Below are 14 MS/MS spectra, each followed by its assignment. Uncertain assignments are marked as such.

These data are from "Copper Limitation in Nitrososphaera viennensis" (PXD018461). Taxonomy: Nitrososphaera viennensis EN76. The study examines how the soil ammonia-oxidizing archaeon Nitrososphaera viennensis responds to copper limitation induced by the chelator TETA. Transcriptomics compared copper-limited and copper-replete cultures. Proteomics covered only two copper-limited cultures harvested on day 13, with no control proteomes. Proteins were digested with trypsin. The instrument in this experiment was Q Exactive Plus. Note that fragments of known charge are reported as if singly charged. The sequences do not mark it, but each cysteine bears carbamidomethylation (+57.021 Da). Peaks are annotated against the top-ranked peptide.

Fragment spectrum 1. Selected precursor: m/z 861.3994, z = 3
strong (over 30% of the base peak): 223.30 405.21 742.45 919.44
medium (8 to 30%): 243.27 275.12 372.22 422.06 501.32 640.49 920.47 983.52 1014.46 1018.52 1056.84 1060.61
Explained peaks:
ion	m/z
y4	405.21
y9	919.44
y10	1018.52
Suggested sequence: DWANELANVYADMAVSDVNVSGNK
Estimated probability: 60%
Other possibilities: other - 40%
Measured neutral mass: 2581.176 Da

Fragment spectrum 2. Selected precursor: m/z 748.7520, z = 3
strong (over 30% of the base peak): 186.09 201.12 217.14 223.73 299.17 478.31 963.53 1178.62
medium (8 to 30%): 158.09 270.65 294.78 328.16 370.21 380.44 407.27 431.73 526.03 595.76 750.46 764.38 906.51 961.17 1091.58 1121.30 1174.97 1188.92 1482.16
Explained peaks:
ion	m/z
y3	407.27
y4	478.31
y8	906.51
y9	963.53
y11	1091.58
y12	1178.62
b2	186.09
b3	299.17
b4	370.21
a2	158.09
int(VT)	201.12
Suggested sequence: NALAAGALAVTISGAGPSMIAFLK
Estimated probability: 90%
Molecular formula: C101H170N26O29S
Explained intensity: 62%
Bonds covered: 9 of 23
Source protein: Homoserine kinase (thrB, A0A060HNB0)
Protein's organism: Nitrososphaera viennensis
Measured neutral mass: 2243.234 Da

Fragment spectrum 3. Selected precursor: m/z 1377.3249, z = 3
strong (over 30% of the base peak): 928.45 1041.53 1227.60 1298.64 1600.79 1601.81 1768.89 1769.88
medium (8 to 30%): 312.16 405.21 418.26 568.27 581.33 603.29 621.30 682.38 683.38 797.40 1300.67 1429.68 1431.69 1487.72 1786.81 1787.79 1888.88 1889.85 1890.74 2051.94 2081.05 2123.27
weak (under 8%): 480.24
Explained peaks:
ion	m/z
y4	418.26
y5	581.33
y6	682.38
y7	797.40
y8	928.45
y9	1041.53
y10	1227.60
y11	1298.64
y12	1429.68
y16	1786.81
b5	568.27
b14	1487.72
b15	1600.79
b17	1768.89
b6-H2O	621.30
int(PDV)	312.16
int(AYGI)	405.21
int(PAPDV)	480.24
b15 M+1	1601.81
b17 M+1	1769.88
Suggested sequence: YAYGIADIIGPHTDIPAPDVYTGGNEMAWIMDTYSALK
Estimated probability: 90%
Molecular formula: C188H277N43O58S2
Explained intensity: 83%
Bonds covered: 14 of 37
Source protein: Glutamate dehydrogenase (gdhA, A0A060HPJ2)
Protein's organism: Nitrososphaera viennensis
Measured neutral mass: 4128.953 Da

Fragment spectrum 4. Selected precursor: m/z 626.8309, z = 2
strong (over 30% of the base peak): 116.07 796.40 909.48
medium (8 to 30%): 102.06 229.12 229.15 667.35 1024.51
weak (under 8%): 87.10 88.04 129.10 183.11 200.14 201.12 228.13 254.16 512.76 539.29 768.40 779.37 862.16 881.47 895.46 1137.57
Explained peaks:
ion	m/z
y1	116.07
y2	229.15
b2	229.12
b8	895.46
b9	1024.51
b9(2+)	512.76
y8-H2O	909.48
a2	201.12
int(PR)	254.16
int(PRPST)	539.29
int(PRPSTQ)	667.35
immonium D	88.04
immonium E	102.06
Suggested sequence: LDPRPSTQELP
Estimated probability: 90%
Molecular formula: C54H89N15O19
Explained intensity: 68%
Bonds covered: 4 of 10
Source protein: Putative 2-alkenal reductase (NVIE_011300, A0A060HP70)
Protein's organism: Nitrososphaera viennensis
Measured neutral mass: 1251.647 Da

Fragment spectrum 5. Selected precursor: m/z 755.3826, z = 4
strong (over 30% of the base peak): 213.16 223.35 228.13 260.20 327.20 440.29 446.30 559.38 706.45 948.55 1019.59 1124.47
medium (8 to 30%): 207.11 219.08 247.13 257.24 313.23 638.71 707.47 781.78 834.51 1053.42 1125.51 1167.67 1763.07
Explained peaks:
ion	m/z
y2	260.20
y4	446.30
y5	559.38
y6	706.45
y7	834.51
y8	948.55
y9	1019.59
b2	213.16
b3	327.20
b4	440.29
int(MS)	219.08
int(NL)	228.13
Suggested sequence: LVNLAAAEGHPSEVMDMSFANQFLSVLK
Estimated probability: 90%
Molecular formula: C134H212N34O41S2
Explained intensity: 76%
Bonds covered: 10 of 27
Source protein: Adenosylhomocysteinase (ahcY1, A0A060HIF9)
Protein's organism: Nitrososphaera viennensis
Measured neutral mass: 3017.501 Da

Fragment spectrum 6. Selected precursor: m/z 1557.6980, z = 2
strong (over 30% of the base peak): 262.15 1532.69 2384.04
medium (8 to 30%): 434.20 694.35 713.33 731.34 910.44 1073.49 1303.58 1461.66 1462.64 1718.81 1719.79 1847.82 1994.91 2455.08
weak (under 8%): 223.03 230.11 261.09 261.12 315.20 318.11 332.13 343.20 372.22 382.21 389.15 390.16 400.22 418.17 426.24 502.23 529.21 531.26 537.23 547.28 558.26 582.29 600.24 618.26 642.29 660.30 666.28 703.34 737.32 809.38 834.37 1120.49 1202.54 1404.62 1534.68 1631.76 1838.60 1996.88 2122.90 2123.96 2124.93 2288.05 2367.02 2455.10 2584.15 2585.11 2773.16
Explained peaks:
ion	m/z
y2	262.15
y4	434.20
y5	547.28
y6	694.35
y7	809.38
y8	910.44
y9	1073.49
y10	1202.54
y11	1303.58
y12	1404.62
y13	1461.66
y14	1532.69
y15	1631.76
y16	1718.81
y17	1847.82
y18	1994.91
y19	2123.96
y21	2384.04
y22	2455.10
y23	2584.15
b3	230.11
b4	343.20
b5	400.22
b6	531.26
b7	660.30
b8	731.34
b11	1120.49
y21-NH3	2367.02
b5-H2O	382.21
b7-H2O	642.29
b8-H2O	713.33
b22-H2O	2288.05
a4	315.20
a5	372.22
a8	703.34
int(ME)	261.09
int(PY)	261.12
int(GME)	318.11
int(MEA)	332.13
int(GMEA)	389.15
int(PYE)	390.16
int(PYEF)	537.23
int(PYEFE)	666.28
Suggested sequence: TGAIGMEAPYEFESVAGTTEYTDFLGDSR
Estimated probability: 99%
Molecular formula: C136H200N32O50S
Explained intensity: 85%
Bonds covered: 23 of 28
Source protein: Putative myo-inositol-1-phosphate synthase (NVIE_008100, A0A060HP99)
Protein's organism: Nitrososphaera viennensis
Measured neutral mass: 3113.381 Da

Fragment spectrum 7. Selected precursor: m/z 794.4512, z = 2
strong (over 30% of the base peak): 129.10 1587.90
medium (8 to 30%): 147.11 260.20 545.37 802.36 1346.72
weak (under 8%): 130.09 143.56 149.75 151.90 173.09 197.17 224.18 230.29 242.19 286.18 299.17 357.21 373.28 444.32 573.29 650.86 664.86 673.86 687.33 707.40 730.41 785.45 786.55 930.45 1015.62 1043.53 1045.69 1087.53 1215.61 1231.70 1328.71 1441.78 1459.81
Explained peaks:
ion	m/z
y1	147.11
y2	260.20
y3	373.28
y4	444.32
y5	545.37
y7	786.55
y9	1015.62
y11	1231.70
y12	1346.72
y12(2+)	673.86
y13	1459.81
y13(2+)	730.41
b2	242.19
b3	357.21
b5	573.29
b6	687.33
b7	802.36
b8	930.45
b9	1043.53
b11	1215.61
b12	1328.71
b12(2+)	664.86
b13	1441.78
y1-H2O	129.10
y1-NH3	130.09
b2-H2O	224.18
precursor-H2O(2+)	785.45
precursor	1587.90
int(TA)	173.09
int(ITA)	286.18
Suggested sequence: KLDTDNDKITALIK
Estimated probability: 99%
Molecular formula: C69H122N18O24
Explained intensity: 95%
Bonds covered: 12 of 13
Source protein: Peptidyl-prolyl cis-trans isomerase (NVIE_012080, A0A060HPH9)
Protein's organism: Nitrososphaera viennensis
Measured neutral mass: 1586.888 Da

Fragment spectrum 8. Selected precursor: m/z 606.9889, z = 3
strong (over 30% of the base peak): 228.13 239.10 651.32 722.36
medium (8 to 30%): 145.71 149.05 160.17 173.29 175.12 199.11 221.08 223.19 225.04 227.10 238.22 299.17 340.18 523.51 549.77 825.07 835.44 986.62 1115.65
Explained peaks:
ion	m/z
y1	175.12
y6	651.32
y7	722.36
y8	835.44
b3	228.13
b4	299.17
Suggested sequence: GGLAVALAEMAIAGNTGFR
Estimated probability: 90%
Molecular formula: C79H131N23O24S
Explained intensity: 51%
Bonds covered: 6 of 18
Source protein: Phosphoribosylformylglycinamidine synthase subunit PurL (purL, A0A060HNR8)
Protein's organism: Nitrososphaera viennensis
Measured neutral mass: 1817.945 Da

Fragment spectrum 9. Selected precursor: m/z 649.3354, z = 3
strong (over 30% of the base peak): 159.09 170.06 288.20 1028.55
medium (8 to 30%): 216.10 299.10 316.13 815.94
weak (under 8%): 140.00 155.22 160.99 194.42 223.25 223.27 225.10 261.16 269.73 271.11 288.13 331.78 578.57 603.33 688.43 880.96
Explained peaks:
ion	m/z
y2	288.20
y9	1028.55
y14(2+)	815.94
b2	316.13
a2	288.13
int(FL)	261.16
immonium W	159.09
Suggested sequence: WEFLARDPPGNIFDIR
Estimated probability: 60%
Other possibilities: other - 40%
Measured neutral mass: 1944.984 Da

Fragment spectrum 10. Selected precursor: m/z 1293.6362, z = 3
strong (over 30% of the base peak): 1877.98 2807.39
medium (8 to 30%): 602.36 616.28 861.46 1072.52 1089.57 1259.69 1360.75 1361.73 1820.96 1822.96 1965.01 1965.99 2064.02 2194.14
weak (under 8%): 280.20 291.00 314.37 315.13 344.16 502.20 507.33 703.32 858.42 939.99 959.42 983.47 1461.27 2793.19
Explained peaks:
ion	m/z
y5	602.36
y7	861.46
y9	1089.57
y11	1259.69
y12	1360.75
y16	1820.96
y17	1877.98
y18	1965.01
y26	2807.39
b6	616.28
b9	959.42
b10	1072.52
int(EGQ)	315.13
int(QSQ)	344.16
int(PSMAD)	502.20
Suggested sequence: AVMEGQSQQLPSMADLEVSGPSYLTGLLDCVGEIKR
Estimated probability: 90%
Molecular formula: C165H272N44O57S3
Explained intensity: 72%
Bonds covered: 11 of 35
Source protein: Putative translin family protein (NVIE_012250, A0A060HIW3)
Protein's organism: Nitrososphaera viennensis
Measured neutral mass: 3877.887 Da

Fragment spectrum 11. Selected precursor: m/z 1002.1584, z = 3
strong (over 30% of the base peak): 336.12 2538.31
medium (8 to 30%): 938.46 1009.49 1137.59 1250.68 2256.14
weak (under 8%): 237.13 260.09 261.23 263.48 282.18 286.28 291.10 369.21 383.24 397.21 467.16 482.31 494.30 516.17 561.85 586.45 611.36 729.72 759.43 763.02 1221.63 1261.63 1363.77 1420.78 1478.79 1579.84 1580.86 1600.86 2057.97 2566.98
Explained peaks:
ion	m/z
y3	383.24
y4	482.31
y5	611.36
y8	938.46
y9	1009.49
y10	1137.59
y11	1250.68
y12	1363.77
y13	1478.79
y14	1579.84
y23	2538.31
b3	336.12
b4	467.16
int(VH)	237.13
int(PAL)	282.18
int(PALS)	369.21
Suggested sequence: DGYMPALSSFEQVTDIIKAPDDEVHVK
Estimated probability: 90%
Molecular formula: C133H206N32O45S
Explained intensity: 75%
Bonds covered: 12 of 26
Source protein: Uncharacterized protein (NVIE_012550, A0A060HIZ1)
Protein's organism: Nitrososphaera viennensis
Measured neutral mass: 3003.453 Da

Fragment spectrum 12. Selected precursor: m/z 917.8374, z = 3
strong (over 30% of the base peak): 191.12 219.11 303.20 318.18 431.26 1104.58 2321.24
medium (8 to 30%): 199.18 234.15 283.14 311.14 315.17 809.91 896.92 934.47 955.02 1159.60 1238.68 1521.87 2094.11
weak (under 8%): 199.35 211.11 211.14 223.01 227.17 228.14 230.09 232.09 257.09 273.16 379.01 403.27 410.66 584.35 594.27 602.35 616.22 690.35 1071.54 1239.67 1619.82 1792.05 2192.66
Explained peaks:
ion	m/z
y3	303.20
y6	602.35
y11	1238.68
y14	1521.87
y20	2094.11
y21(2+)	1104.58
y22	2321.24
b2	219.11
b3	318.18
b4	431.26
y6-H2O	584.35
a2	191.12
a4	403.27
int(LI-CO)	199.18
int(LI)	227.17
int(IN)	228.14
Suggested sequence: AFVLINADTGVEGLLHEEIKALDGVK
Estimated probability: 90%
Molecular formula: C124H203N31O39
Explained intensity: 71%
Bonds covered: 9 of 25
Source protein: Putative transcriptional regulator, AsnC family (NVIE_020650, A0A060HS52)
Protein's organism: Nitrososphaera viennensis
Measured neutral mass: 2750.490 Da

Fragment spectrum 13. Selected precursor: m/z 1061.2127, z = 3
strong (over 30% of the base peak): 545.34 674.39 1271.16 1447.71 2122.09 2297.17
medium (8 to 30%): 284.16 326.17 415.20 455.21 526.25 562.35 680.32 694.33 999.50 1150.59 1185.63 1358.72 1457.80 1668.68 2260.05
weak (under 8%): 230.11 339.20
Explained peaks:
ion	m/z
y5	545.34
y12	1358.72
y13	1457.80
y25(2+)	1271.16
b3	284.16
b29(2+)	1447.71
b7-H2O	694.33
b12-H2O	1150.59
int(TAG)	230.11
int(PVE)	326.17
int(PVEE)	455.21
int(PVEEA)	526.25
Suggested sequence: SVPVEEATAGVQGGEVVDVVDEKQVDGTVIR
Estimated probability: 60%
Other possibilities: other - 40%
Measured neutral mass: 3180.616 Da

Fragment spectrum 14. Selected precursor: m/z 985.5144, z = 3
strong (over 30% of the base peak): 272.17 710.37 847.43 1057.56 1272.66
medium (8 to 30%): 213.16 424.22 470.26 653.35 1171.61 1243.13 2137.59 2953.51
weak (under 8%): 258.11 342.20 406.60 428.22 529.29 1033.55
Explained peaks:
ion	m/z
y2	272.17
y5	653.35
y6	710.37
y7	847.43
y7(2+)	424.22
y9	1057.56
y9(2+)	529.29
y10	1171.61
y11	1272.66
y21(2+)	1243.13
b2	213.16
b3	342.20
b4	470.26
int(EQ)	258.11
Suggested sequence: VIEQYKEHLEINSVTNPIHGPFHPR
Estimated probability: 90%
Molecular formula: C134H204N38O38
Explained intensity: 89%
Bonds covered: 10 of 24
Source protein: Large ribosomal subunit protein uL13 (rpl13p, A0A060HEZ5)
Protein's organism: Nitrososphaera viennensis
Measured neutral mass: 2953.521 Da